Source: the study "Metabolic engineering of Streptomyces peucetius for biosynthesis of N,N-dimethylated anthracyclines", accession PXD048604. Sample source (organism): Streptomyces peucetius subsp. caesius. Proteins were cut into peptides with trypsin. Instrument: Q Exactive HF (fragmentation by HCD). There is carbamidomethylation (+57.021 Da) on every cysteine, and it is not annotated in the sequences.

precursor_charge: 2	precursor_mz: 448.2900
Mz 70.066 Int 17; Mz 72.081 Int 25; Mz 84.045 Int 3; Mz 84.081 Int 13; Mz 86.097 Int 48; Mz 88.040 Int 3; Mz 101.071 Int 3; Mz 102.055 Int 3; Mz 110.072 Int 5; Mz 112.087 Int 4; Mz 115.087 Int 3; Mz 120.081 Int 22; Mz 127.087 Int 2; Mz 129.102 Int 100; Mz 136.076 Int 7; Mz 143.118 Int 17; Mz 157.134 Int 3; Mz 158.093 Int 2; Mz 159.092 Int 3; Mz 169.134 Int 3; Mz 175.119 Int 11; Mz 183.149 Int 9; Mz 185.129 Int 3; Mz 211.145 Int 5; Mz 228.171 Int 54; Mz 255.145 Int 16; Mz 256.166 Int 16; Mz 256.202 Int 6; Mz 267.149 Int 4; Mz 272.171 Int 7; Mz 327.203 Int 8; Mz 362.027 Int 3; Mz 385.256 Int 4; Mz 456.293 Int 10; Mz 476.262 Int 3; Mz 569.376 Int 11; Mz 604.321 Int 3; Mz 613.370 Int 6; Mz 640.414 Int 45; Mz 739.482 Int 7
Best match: VGVLALAPR (confidence 85%) / VGVALLAPR (confidence 10%)
Mods: none
Elemental formula: C41H74N12O10
Intensity explained: 71%
Neutral mass: 894.565 Da
Assigned peaks for the leading candidate: 70.066 = imm P; 72.081 = imm V; 86.097 = imm L/I; 112.087 = imm R-NH3; 129.102 = a2; 157.134 = LA-CO internal; 158.093 = y1-NH3; 175.119 = y1; 185.129 = LA internal; 228.171 = a3; 255.145 = y2-NH3; 256.166 = b3; 272.171 = y2; 456.293 = y4; 640.414 = y6; 739.482 = y7